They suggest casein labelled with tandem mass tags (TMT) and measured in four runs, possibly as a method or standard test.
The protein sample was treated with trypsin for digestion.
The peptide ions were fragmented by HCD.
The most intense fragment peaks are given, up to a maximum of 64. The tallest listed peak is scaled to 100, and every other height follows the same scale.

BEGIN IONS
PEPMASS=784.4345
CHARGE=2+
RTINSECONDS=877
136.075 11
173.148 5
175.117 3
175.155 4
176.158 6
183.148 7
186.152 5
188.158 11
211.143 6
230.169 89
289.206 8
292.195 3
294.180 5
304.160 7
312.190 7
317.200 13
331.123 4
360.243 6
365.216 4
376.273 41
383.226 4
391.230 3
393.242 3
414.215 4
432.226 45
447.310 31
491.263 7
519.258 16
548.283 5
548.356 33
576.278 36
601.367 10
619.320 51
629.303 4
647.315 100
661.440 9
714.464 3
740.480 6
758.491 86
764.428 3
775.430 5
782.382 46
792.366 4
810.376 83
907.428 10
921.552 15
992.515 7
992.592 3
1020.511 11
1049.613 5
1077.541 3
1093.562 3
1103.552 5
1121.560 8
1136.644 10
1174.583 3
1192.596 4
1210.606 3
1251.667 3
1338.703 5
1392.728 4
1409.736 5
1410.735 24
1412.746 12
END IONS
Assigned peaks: 376.273 = y1 +K[TMT6plex] | 447.310 = y2 +A | 548.356 = y3 +T | 661.440 = y4 +L | 758.491 = y5 +P | 921.552 = y6 +Y | 992.592 = y7 +A | 1049.613 = y8 +G | 1136.644 = y9 +S | 1251.667 = y10 +D | 317.200 = b1 +[TMT6plex]-S | 432.226 = b2 +D | 519.258 = b3 +S | 576.278 = b4 +G | 647.315 = b5 +A | 810.376 = b6 +Y | 907.428 = b7 +P | 1020.511 = b8 +L | 1121.560 = b9 +T | 1192.596 = b10 +A | 740.480 = y5-H2O | 414.215 = b2-H2O | 629.303 = b5-H2O | 792.366 = b6-H2O | 1103.552 = b9-H2O | 1174.583 = b10-H2O | 289.206 = a1 | 491.263 = a3 | 548.283 = a4 | 619.320 = a5 | 782.382 = a6 | 992.515 = a8 | 1093.562 = a9 | 775.430 = prec-H2O 2+ | 183.148 = PL-CO internal | 211.143 = PL internal | 294.180 = PLT-H2O internal | 312.190 = PLT internal | 331.123 = DSGA internal | 383.226 = PLTA internal | 136.075 = imm. Y | 230.169 = whole tag
Leading candidate: [TMT6plex]-SDSGAYPLTAK[TMT6plex] (high, 99%)
Modified residues: a TMT 6/10/11-plex tag on the N-terminus and a TMT 6/10/11-plex tag on K11; Chemical formula: C64[13C]8H116N14[15N]2O22; Monoisotopic mass: 1566.8659 Da; Mass error: -7.3 ppm; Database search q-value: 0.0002